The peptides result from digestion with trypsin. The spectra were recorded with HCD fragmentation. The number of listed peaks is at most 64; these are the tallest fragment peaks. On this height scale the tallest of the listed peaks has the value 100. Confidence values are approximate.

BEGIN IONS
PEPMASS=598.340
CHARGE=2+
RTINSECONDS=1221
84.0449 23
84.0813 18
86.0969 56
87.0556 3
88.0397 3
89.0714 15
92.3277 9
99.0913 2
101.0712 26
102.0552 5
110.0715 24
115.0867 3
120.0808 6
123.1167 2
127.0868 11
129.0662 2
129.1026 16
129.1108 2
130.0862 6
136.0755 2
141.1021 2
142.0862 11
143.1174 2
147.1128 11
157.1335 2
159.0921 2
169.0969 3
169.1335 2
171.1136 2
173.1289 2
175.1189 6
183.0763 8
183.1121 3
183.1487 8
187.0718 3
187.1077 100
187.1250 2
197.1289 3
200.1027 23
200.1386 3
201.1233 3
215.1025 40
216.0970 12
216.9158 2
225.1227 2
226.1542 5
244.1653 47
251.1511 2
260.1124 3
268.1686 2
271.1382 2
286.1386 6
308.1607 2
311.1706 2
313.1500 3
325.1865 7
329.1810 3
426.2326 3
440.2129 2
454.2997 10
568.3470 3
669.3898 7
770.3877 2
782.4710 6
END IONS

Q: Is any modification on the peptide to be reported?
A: No modification to report.

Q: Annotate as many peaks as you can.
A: {"y1 +K": 147.1128, "y2 +P": 244.1653, "y4 +PL": 454.2997, "y5 +N": 568.3470, "y6 +T": 669.3898, "y7 +L": 782.4710, "b2 +DV": 215.1025, "b3 +A": 286.1386, "y1-H2O": 129.1026, "y1-NH3": 130.0862, "y2-H2O": 226.1542, "a1": 88.0397, "a2": 187.1077, "int(VA-CO)": 143.1174, "int(VA)": 171.1136, "int(AQ)": 200.1027, "int(TN)": 216.0970, "int(LTN-H2O)": 311.1706, "int(TNP)": 313.1500, "int(NPL)": 325.1865, "int(LTN)": 329.1810, "int(LTNP)": 426.2326, "imm Q-NH3": 84.0449, "imm K-NH3": 84.0813, "imm L/I": 86.0969, "imm N": 87.0556, "imm Q": 101.0712}

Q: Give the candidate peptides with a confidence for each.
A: DVAQLTNPLPK (almost certain)